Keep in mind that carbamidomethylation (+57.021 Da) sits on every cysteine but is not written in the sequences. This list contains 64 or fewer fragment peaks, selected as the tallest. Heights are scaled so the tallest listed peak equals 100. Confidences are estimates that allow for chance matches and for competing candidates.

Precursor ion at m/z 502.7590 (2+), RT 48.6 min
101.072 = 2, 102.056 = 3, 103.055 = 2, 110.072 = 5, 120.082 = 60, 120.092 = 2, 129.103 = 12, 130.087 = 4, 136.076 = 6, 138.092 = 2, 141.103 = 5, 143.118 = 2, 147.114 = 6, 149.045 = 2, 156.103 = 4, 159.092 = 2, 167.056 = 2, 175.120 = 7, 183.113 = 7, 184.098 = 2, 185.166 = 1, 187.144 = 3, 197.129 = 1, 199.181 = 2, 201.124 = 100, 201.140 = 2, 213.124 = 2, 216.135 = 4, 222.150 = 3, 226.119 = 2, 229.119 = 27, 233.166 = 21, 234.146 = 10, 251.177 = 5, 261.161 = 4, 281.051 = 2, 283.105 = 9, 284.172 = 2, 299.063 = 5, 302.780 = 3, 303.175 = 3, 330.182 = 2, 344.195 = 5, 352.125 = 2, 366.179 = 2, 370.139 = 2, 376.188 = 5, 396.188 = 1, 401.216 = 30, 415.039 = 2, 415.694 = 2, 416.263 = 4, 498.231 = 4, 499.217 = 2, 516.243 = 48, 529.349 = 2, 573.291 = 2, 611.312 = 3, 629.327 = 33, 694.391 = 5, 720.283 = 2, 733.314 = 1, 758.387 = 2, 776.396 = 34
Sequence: DLFIDGQS[Dehydrated]K
Confidence: 0.70
Lower-ranked matches: DLFID[Dehydrated]GQSK (prob. 0.05)
Measured neutral mass: 1003.503 Da
Fragment ions, taking the likeliest candidate:
mz,ion
147.11,y1
216.14,y2
344.20,y3
401.22,y4
516.24,y5
629.33,y6
776.40,y7
229.12,b2
376.19,b3
129.10,y1-H2O
130.09,y1-NH3
498.23,y5-H2O
499.22,y5-NH3
611.31,y6-H2O
758.39,y7-H2O
201.12,a2
233.17,int(LF-CO)
261.16,int(LF)
370.14,int(DGQS[Dehydrated])
101.07,imm Q
120.08,imm F

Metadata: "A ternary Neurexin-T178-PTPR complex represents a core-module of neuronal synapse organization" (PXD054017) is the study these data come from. Species listed for the study: Mus musculus and Rattus norvegicus. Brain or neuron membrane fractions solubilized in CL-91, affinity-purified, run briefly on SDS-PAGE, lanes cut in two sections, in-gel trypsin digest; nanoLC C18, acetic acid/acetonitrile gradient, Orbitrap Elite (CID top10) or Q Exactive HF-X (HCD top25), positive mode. The peptides come from proteins digested with trypsin. Fragmentation type: HCD.